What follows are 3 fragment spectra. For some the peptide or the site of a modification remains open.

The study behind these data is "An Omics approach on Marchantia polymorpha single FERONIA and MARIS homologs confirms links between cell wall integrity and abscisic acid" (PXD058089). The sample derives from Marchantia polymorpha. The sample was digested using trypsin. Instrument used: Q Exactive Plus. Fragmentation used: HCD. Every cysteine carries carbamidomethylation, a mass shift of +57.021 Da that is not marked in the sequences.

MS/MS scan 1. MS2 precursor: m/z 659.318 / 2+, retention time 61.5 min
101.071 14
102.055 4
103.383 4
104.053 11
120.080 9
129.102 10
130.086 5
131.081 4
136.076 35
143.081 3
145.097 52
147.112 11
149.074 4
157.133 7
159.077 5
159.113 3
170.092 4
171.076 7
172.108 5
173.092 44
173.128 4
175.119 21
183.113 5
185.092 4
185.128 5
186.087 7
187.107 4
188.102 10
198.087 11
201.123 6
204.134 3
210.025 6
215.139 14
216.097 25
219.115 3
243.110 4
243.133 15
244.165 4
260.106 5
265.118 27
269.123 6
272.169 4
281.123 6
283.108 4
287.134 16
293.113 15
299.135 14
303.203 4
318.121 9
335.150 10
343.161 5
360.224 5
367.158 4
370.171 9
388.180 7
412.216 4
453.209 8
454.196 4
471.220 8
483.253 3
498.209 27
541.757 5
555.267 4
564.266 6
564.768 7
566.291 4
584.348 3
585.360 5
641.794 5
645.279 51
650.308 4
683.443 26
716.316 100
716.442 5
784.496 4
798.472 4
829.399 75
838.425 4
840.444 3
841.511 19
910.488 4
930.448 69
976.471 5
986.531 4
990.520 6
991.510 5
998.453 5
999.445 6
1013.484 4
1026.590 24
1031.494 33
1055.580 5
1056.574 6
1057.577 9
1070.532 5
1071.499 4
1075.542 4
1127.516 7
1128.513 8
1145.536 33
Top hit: TANTTLAFYCR
Probability correct: 99%
Interpreted peaks: imm(F) at 120.080, imm(Y) at 136.076, a2 at 145.097, internal LA-CO at 157.133, b2 at 173.092, y1 at 175.119, internal LA at 185.128, internal AN at 186.087, internal NT-CO at 188.102, internal NT-H2O at 198.087, internal TL at 215.139, internal NT at 216.097, b3-H2O at 269.123, b3 at 287.134, y2-NH3 at 318.121, y2 at 335.150, b4-H2O at 370.171, b4 at 388.180, b5-H2O at 471.220, y3 at 498.209, y9-H2O++ at 564.266, y9-H2O++ 13C at 564.768, y4 at 645.279, prec-H2O++ at 650.308, y5 at 716.316, y6 at 829.399, y7 at 930.448, y8-H2O at 1013.484, y8 at 1031.494, y9-H2O at 1127.516, y9-NH3 at 1128.513, y9 at 1145.536

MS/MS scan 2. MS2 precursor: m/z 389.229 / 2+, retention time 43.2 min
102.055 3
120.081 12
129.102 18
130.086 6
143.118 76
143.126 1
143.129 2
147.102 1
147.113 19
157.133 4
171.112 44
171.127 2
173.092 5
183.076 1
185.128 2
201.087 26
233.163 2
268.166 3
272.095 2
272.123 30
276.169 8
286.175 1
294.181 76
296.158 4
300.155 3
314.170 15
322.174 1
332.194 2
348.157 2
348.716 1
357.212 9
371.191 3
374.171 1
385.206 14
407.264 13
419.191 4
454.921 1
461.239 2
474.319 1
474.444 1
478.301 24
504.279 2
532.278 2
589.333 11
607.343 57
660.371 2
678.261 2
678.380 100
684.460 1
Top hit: VAEAIFK
Probability correct: 50%
Alternative assignments: VAEALFK, 50%
Interpreted peaks for the leading candidate: imm(E) at 102.055, imm(F) at 120.081, y1-H2O at 129.102, y1-NH3 at 130.086, a2 at 143.118, y1 at 147.113, internal AI-CO at 157.133, b2 at 171.112, internal AE-CO at 173.092, internal AE-H2O at 183.076, internal AI at 185.128, internal AE at 201.087, internal AEA at 272.123, y2-H2O at 276.169, y2 at 294.181, internal EAI-H2O at 296.158, b3 at 300.155, internal EAI at 314.170, internal AIF at 332.194, b4 at 371.191, internal AEAI at 385.206, y3 at 407.264, internal EAIF at 461.239, y4 at 478.301, y5-H2O at 589.333, y5 at 607.343, y6-H2O at 660.371, y6 at 678.380

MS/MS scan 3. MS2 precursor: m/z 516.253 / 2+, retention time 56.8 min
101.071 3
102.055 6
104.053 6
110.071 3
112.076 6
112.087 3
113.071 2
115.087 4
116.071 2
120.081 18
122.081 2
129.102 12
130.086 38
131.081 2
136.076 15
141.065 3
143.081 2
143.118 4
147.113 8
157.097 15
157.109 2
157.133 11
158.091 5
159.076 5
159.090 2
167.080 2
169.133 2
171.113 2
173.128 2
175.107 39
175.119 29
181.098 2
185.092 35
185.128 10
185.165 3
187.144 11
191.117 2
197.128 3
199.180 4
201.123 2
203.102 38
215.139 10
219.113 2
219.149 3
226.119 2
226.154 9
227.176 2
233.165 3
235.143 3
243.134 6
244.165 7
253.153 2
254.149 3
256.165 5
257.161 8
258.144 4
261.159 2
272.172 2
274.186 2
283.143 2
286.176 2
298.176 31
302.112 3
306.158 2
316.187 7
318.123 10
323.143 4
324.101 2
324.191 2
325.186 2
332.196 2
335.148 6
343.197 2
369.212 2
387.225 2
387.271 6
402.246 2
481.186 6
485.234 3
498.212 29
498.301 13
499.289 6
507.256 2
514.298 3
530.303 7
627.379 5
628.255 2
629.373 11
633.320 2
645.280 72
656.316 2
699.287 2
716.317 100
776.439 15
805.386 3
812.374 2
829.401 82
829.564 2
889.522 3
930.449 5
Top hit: TTLAFYCR
Probability correct: 99%
Interpreted peaks: imm(R-NH3) at 112.087, imm(F) at 120.081, imm(Y) at 136.076, y1-H2O at 157.109, internal LA-CO at 157.133, y1-NH3 at 158.091, a2 at 175.107, y1 at 175.119, b2-H2O at 185.092, internal LA at 185.128, internal TL-CO at 187.144, internal AF-CO at 191.117, internal TL-H2O at 197.128, b2 at 203.102, internal TL at 215.139, internal AF at 219.113, internal TLA at 286.176, b3-H2O at 298.176, b3 at 316.187, y2-NH3 at 318.123, y4++ at 323.143, internal YC at 324.101, internal LAF at 332.196, y2 at 335.148, b4-H2O at 369.212, b4 at 387.225, y3-NH3 at 481.186, y3 at 498.212, y4-NH3 at 628.255, y4 at 645.280, y5-NH3 at 699.287, y5 at 716.317, y6-NH3 at 812.374, y6 at 829.401, y7 at 930.449